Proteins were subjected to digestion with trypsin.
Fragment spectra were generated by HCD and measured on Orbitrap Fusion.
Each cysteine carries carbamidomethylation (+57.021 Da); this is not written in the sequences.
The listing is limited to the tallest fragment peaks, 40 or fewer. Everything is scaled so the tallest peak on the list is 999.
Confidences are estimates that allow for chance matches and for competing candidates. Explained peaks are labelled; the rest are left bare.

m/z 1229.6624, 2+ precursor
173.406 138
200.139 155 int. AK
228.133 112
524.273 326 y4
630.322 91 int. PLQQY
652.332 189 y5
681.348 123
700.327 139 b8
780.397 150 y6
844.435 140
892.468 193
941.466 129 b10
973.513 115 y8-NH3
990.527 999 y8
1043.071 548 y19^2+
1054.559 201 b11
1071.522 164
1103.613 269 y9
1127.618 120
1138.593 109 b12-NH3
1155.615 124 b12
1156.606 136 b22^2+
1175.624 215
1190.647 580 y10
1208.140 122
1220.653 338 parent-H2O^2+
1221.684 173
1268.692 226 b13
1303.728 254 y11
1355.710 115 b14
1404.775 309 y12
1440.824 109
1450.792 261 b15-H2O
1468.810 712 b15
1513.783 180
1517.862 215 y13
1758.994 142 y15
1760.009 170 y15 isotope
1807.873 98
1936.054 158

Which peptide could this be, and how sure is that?
SSAKPGGDLQLTISLPLQQYVDK, 0.99

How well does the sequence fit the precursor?
Against the calculated m/z of 1229.6630, the error is -0.5 ppm.